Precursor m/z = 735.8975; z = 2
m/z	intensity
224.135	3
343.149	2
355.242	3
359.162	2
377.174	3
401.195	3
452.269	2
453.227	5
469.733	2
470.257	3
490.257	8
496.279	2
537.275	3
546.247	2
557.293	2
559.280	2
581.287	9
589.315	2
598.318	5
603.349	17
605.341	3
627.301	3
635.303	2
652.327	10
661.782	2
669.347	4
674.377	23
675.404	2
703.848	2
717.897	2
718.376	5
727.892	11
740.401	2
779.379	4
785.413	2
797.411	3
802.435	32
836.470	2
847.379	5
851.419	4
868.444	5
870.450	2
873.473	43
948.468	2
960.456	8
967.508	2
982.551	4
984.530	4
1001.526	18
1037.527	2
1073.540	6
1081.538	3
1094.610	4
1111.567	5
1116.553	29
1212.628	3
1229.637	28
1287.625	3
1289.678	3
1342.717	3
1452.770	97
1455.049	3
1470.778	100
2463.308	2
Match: QLIDQAQALLDSR, secure
Monoisotopic mass: 1469.7838 Da
Bonds covered: 10 of 12
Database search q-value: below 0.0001
Organism: Periconia digitata
Annotated peaks:
224.14 b2-H2O
359.16 y3-H2O
377.17 y3
453.23 b4-NH3
470.26 b4
490.26 y4
581.29 b5-NH3
598.32 b5
652.33 b6-NH3
669.35 b6
674.38 y6
785.41 y7-NH3
797.41 b7
802.44 y7
851.42 b8-NH3
868.44 b8
873.47 y8
1001.53 y9
1094.61 b10
1116.55 y10
1229.64 y11
1342.72 y12
1470.78 prec

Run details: Organism(s): Periconia digitata. Sample conditions: strain: Y3 (CNCM I-4278); material: mycelium. Proteolysis was carried out with trypsin. Recorded on timsTOF Pro.